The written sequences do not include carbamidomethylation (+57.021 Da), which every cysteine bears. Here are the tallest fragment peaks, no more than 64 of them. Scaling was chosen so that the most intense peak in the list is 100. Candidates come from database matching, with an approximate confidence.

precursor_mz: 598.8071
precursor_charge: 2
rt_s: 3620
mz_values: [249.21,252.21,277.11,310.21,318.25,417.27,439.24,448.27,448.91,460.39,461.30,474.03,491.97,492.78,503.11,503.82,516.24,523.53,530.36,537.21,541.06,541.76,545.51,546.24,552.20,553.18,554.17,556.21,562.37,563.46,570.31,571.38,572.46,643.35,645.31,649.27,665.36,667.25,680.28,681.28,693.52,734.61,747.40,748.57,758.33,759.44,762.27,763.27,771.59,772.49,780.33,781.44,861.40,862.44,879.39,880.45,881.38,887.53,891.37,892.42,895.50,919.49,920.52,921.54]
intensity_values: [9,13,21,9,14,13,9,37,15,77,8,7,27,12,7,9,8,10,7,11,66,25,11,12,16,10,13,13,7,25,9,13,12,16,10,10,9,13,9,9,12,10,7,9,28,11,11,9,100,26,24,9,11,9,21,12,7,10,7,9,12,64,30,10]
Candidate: DGEHDLIVYK(+8) - very high, 99%
Modified residues: a heavy SILAC label on K10 | Theoretical neutral mass: 1195.5965 Da | Error: +2.7 ppm | Explained intensity: 30% | Backbone bonds with an ion: 7 of 9 | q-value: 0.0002 | Neutral mass: 1195.600 Da | Order not shown by the fragments: G2-E3, Y9-K10
Peak identities:
318.25,y_2
417.27,y_3
439.24,b_4
448.27,y_7++
530.36,y_4
541.06,y_9++
554.17,b_5
643.35,y_5
649.27,b_6-H2O
667.25,b_6
758.33,y_6
759.44,y_6 M+1
780.33,b_7
781.44,b_7 M+1
861.40,b_8-H2O
879.39,b_8
880.45,b_8 M+1
895.50,y_7

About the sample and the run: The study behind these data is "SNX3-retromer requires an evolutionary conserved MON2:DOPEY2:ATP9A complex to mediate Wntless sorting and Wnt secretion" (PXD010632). Sample organism: Homo sapiens. Experimental condition: strain: RPE-1; material: cell lysate; extract: GFP nanotrap immunoprecipitation; silac channels: GFP (light), GFP-SNX3 (medium), GFP-SNX12 (heavy). Proteins were proteolysed with trypsin. Mass spectrometer: LTQ Orbitrap Velos. Fragmentation method: CID. Fragments were measured at unit resolution, so match them within 0.5 m/z.